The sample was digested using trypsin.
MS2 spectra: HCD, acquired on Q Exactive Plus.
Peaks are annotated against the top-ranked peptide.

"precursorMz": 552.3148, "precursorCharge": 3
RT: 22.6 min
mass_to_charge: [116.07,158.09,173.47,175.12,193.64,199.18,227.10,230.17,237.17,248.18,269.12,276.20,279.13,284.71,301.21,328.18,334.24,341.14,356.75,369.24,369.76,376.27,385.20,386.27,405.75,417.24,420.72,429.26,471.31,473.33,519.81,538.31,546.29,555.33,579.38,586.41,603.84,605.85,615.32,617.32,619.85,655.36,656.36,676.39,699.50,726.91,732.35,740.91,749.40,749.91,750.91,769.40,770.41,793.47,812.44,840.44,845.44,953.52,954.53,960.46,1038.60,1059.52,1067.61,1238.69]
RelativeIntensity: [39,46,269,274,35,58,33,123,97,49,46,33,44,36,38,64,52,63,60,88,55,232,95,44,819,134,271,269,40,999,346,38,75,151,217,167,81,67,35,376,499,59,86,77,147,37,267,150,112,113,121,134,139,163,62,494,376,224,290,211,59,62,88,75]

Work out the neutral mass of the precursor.
Evaluating 3 × (m/z − 1.00728) gives 1653.923 Da.

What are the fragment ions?
y1+ +R 175.12
y3+ +LE 417.24
y4+ +E 546.29
y5+ +A 617.32
y6+ +D 732.35
y7+ +L 845.44
y8+ +D 960.46
y9+ +V 1059.52
b1+ +[+229.1629]-R 386.27
b1++ 193.64
b5++ 405.75
b7+ +LD 1038.60
b7++ 519.81
b8++ +A 555.33
b9+ +E 1238.69
b9++ 619.85
b10++ +L 676.39
b11++ +E 740.91
y1-NH3+ 158.09
b3-NH3+ 579.38
b5-NH3+ 793.47
intact tag 230.17

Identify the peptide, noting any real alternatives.
[+229.1629]-RPLVDLDAELER (99%)
Apparently also in the isolation window: [+229.1629]-AQPENAIILPK[+229.1629] [z=3] - y1+ 376.27, b2+ 429.26, y2+ 473.33, y3+ 586.41, b4+ 655.36, y4+ 699.50, b5+ 769.40, b6+ 840.44, b7+ 953.52